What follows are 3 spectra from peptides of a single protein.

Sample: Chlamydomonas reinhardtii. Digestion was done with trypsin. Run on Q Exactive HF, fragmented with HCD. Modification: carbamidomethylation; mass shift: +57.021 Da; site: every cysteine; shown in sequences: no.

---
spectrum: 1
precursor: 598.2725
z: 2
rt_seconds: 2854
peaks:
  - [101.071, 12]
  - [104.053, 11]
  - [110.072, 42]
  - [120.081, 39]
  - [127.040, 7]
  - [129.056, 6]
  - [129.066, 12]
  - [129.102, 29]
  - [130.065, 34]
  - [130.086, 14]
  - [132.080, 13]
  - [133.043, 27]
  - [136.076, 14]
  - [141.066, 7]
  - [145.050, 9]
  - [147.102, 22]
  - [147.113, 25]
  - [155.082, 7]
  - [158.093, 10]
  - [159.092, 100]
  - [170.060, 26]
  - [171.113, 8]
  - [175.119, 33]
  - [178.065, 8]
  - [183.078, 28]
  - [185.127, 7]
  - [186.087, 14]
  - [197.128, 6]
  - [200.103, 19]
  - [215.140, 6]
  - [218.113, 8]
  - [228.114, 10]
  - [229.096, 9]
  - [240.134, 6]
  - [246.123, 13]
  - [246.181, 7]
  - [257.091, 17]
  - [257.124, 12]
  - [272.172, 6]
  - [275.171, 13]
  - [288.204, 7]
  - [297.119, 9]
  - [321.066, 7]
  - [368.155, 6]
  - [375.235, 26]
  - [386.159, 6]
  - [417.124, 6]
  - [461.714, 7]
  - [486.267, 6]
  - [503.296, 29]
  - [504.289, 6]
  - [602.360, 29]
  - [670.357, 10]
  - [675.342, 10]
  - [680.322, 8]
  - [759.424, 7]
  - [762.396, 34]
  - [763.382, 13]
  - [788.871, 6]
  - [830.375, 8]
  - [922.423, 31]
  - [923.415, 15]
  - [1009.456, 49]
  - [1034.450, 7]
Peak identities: y1 +R = 175.119; y2 +L = 288.204; y3 +S = 375.235; y4 +Q = 503.296; y5 +V = 602.360; y6 +C = 762.396; y7 +C = 922.423; y7^2 = 461.714; y8 +S = 1009.456; y1-NH3 = 158.093; y4-NH3 = 486.267; a2 = 246.123; Q immonium = 101.071; C(cam) immonium = 133.043; W immonium = 159.092
Candidate peptides:
  WSCCVQSLR - high, 99%

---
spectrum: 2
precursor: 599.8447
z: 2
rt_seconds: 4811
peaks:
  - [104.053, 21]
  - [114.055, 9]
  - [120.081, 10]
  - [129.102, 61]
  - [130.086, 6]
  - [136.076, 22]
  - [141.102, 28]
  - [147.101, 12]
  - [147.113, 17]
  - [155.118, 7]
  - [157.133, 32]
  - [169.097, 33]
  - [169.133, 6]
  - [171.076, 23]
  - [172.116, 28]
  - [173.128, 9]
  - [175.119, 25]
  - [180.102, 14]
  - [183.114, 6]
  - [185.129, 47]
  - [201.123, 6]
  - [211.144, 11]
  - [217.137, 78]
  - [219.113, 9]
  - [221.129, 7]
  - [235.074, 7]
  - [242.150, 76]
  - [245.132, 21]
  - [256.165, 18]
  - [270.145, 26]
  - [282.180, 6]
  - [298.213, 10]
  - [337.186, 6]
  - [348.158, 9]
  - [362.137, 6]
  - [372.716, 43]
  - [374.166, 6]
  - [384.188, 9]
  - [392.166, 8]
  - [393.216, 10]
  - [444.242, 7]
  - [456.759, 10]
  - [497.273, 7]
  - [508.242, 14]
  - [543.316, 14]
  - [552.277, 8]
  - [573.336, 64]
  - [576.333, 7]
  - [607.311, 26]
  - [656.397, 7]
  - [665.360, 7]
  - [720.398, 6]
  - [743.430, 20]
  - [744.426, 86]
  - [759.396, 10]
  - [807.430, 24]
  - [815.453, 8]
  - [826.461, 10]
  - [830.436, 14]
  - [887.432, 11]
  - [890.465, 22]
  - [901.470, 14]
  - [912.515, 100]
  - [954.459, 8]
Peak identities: y1 +R = 175.119; y5 = 573.336; y7 +AD = 759.396; y8 +A = 830.436; y9 +A = 901.470; b2 +LA = 185.129; b3 +L = 298.213; a2 = 157.133
Candidate peptides:
  LALAAADPSLTR - high, 99%

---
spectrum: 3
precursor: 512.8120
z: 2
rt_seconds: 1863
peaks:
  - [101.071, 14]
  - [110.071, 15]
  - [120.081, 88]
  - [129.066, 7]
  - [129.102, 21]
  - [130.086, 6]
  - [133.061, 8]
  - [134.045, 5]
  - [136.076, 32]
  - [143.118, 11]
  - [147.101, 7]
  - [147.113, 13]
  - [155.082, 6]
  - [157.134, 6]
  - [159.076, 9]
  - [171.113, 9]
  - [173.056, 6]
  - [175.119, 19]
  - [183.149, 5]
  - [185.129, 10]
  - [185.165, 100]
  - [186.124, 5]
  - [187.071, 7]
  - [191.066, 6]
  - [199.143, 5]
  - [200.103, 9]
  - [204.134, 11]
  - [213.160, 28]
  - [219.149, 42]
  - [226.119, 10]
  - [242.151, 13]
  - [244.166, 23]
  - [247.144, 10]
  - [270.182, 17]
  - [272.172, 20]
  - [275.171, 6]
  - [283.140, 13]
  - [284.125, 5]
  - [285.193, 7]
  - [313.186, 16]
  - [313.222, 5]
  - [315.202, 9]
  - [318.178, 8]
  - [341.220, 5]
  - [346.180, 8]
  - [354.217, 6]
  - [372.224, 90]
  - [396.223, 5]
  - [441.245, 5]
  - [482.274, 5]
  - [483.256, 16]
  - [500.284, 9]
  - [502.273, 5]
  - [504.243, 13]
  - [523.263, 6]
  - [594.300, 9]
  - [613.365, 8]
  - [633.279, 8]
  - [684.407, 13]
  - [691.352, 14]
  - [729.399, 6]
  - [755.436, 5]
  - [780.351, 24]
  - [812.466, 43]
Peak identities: y1 +K = 147.113; y2 +G = 204.134; y3 +A = 275.171; y4 +P = 372.224; y5 +Q = 500.284; y6 +I = 613.365; y7 +A = 684.407; y8 +A = 755.436; y9 +G = 812.466; b2 +VL = 213.160; b3 +G = 270.182; b4 +A = 341.220; y1-H2O = 129.102; y1-NH3 = 130.086; y2-H2O = 186.124; y4-H2O = 354.217; y5-NH3 = 483.256; a2 = 185.165; a4 = 313.222; internal GAA = 200.103; internal PAG = 226.119; internal LGA = 242.151; internal AIQ = 313.186; Q immonium = 101.071
Candidate peptides:
  VLGAAIQPAGK - high, 99%

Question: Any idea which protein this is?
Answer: Nephrocystin 3-like N-terminal domain-containing protein (CHLRE_13g563700v5, A0A2K3CZ61).